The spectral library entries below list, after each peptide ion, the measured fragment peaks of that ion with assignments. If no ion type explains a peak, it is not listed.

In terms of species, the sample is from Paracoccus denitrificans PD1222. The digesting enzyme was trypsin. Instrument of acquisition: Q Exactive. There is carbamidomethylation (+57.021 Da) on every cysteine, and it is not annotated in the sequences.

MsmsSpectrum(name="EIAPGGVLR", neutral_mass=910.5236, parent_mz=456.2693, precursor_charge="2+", mzs=np.array([70.0661, 72.0817, 84.0452, 86.0972, 102.0556, 112.0873, 127.0869, 141.1025, 155.0816, 157.1336, 169.0975, 175.1192, 185.1284, 212.1026, 215.1393, 225.1236, 243.1342, 271.1758, 288.2014, 296.1610, 299.6874, 311.1709, 314.1712, 335.2067, 387.2711, 424.2536, 444.2939, 501.3153, 581.3428, 598.3679, 652.3834, 669.4044]), intensities=np.array([47, 10, 3, 56, 5, 2, 2, 6, 5, 1, 5, 13, 2, 2, 76, 10, 28, 1, 3, 5, 100, 4, 2, 5, 2, 2, 8, 34, 3, 72, 1, 33]), ion=["imm P", "imm V", "imm E-H2O", "imm L/I", "a1", "imm R-NH3", "int. PG-CO", "int. AP-CO", "int. PG", "int. IA-CO", "int. AP", "y1", "int. IA", "int. PGG", "a2", "b2-H2O", "b2", "y2-NH3", "y2", "b3-H2O", "y6++", "int. PGGV", "b3", "y7++", "y3", "int. PGGVL", "y4", "y5", "y6-NH3", "y6", "y7-NH3", "y7"])
Certainty: high

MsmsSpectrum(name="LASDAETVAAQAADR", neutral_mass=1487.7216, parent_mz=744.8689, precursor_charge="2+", mzs=np.array([157.1338, 159.0766, 175.1192, 185.1290, 201.0875, 201.1236, 203.0668, 256.0935, 272.1614, 274.1033, 290.1471, 302.1348, 316.1151, 330.1658, 345.1420, 361.1851, 369.1784, 387.1851, 403.1466, 430.2310, 432.2203, 458.2252, 543.2511, 560.2778, 569.2592, 631.3177, 670.3097, 688.3166, 702.3538, 769.3717, 801.4202, 902.4689, 1013.4967, 1031.5123, 1102.5540, 1217.5718, 1304.6168]), intensities=np.array([37, 4, 42, 48, 8, 25, 9, 4, 10, 19, 3, 3, 3, 4, 11, 9, 9, 17, 5, 3, 16, 8, 3, 20, 3, 48, 4, 4, 100, 3, 43, 57, 8, 52, 25, 15, 23]), ion=["a2", "int. AS", "y1", "b2", "int. AE", "int. TV", "int. SD", "int. ASD-H2O", "b3", "int. ASD", "y2", "int. AET", "int. DAE", "int. ETV", "int. ASDA", "y3", "b4-H2O", "b4", "int. SDAE", "a5", "y4", "b5", "y5-NH3", "y5", "b6-H2O", "y6", "b7-H2O", "b7", "y7", "b8-H2O", "y8", "y9", "y10-H2O", "y10", "y11", "y12", "y13"])
Certainty: high